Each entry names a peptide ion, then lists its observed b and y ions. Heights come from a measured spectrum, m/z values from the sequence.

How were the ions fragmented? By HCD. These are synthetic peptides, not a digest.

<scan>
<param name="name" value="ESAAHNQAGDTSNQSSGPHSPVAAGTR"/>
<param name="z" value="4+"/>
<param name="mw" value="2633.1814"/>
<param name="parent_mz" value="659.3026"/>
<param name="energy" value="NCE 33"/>
<m_z>175.12 217.08 276.17 288.12 333.19 336.20 369.66 379.71 404.23 405.18 433.69 475.26 489.24 491.20 496.22 496.77 525.28 541.73 551.94 568.79 574.33 609.29 610.26 612.31 671.38 676.34 706.30 733.36 738.32 758.42 776.88 783.03 793.33 806.71 809.35 827.40 835.72 866.38 884.91 895.47 913.42 948.94 981.40 982.41 992.53 1049.55 1069.99 1082.45 1136.58 1169.48 1223.61</m_z>
<intensity>9 16 2 3 15 9 6 2 17 2 2 30 2 5 5 9 20 7 2 38 6 34 17 100 83 31 3 67 14 44 57 3 3 8 13 26 5 8 11 6 28 4 12 5 12 10 2 2 8 1 7</intensity>
<label>"y1" "b2" "y2" "b3" "y3" "y7++" "b7++" "y8++" "y4" "b8++" "b9++" "y5" "y15+++" "b10++" "b5" "y10++" "y11++" "b11++" "y17+++" "y12++" "y6" "y19+++" "b6" "y13++" "y7" "y14++" "b14++" "y15++" "b7" "y8" "y16++" "y24+++" "b16++" "y25+++" "b8" "y17++" "y26+++" "b9" "y18++" "y9" "y19++" "y20++" "b10" "b20++" "y10" "y11" "y22++" "b11" "y12" "b12" "y13"</label>
</scan>

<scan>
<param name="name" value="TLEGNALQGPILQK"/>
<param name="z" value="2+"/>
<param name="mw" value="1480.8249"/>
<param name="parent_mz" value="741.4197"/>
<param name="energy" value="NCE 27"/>
<m_z>147.11 215.14 344.18 388.26 586.28 634.35 655.41 783.47 884.45 896.56 967.59 1138.66 1207.67 1267.70</m_z>
<intensity>60 100 19 49 30 27 83 48 25 56 42 43 43 63</intensity>
<label>"y1" "b2" "b3" "y3" "b6" "y12++" "y6" "y7" "b9" "y8" "y9" "y11" "b12" "y12"</label>
</scan>

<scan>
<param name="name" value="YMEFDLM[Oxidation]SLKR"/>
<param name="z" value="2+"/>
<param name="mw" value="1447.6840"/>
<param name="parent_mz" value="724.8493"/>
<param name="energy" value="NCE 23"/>
<m_z>175.12 295.11 303.21 424.15 503.33 513.28 571.22 577.80 643.32 686.25 763.45 799.33 878.48 1025.54 1154.59 1274.58</m_z>
<intensity>21 45 11 38 9 20 5 100 37 16 44 4 36 52 63 4</intensity>
<label>"y1" "b2" "y2" "b3" "y4" "y8++" "b4" "y9++" "y10++" "b5" "y6" "b6" "y7" "y8" "y9" "b10"</label>
</scan>

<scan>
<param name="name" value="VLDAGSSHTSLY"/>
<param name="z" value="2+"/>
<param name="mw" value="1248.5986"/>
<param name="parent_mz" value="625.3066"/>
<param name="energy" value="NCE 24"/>
<m_z>182.08 213.16 295.17 328.19 382.20 399.22 426.20 434.71 456.25 461.72 478.23 483.24 519.23 534.77 543.28 575.77 620.30 630.31 707.34 767.37 794.37 851.39 868.42 922.43 955.45 1037.45 1068.53 1150.54</m_z>
<intensity>20 43 6 23 1 8 1 1 2 1 6 1 3 6 1 7 2 1 4 2 7 31 2 21 14 100 20 9</intensity>
<label>"y1" "b2" "y2" "b3" "y3" "b4" "y8++" "b9++" "b5" "y9++" "b10++" "y4" "y10++" "b11++" "b6" "y11++" "y5" "b7" "y6" "b8" "y7" "y8" "b9" "y9" "b10" "y10" "b11" "y11"</label>
</scan>